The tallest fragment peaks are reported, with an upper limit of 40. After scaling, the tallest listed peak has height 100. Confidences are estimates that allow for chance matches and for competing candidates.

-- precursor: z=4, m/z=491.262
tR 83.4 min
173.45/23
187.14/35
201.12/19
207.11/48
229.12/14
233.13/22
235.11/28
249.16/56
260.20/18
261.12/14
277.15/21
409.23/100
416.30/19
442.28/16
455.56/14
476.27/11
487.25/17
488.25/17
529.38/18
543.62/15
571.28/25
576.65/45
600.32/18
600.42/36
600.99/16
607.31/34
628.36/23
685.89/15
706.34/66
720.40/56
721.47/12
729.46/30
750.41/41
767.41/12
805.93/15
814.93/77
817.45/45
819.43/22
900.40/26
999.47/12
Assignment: YAVEEGRAEEVEAIIRK - confident
Share of listed intensity explained: 35% | Protein match: ArsR family transcriptional regulator (ABID13_003244, A0ABV2G0G9) | Taxon: Enterocloster citroniae | Precursor neutral mass: 1961.019 Da | Order not fixed by the main ion series: G6-V11, I15-K17
Peaks accounted for: [(207.11, "a2"), (235.11, "b2"), (416.30, "y3"), (529.38, "y4"), (543.62, "y14(3+)"), (576.65, "y15(3+)"), (600.32, "y16(3+)"), (600.42, "y5"), (685.89, "y12(2+)"), (729.46, "y6"), (750.41, "y13(2+)"), (805.93, "y14-H2O(2+)"), (814.93, "y14(2+)")]

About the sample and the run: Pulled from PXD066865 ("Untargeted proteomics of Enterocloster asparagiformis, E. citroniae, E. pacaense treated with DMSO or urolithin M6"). The sample: material: cell lysate; treatment: vehicle (DMSO); time: 4 h. Proteins were proteolysed with trypsin. Spectrometer: Orbitrap Fusion.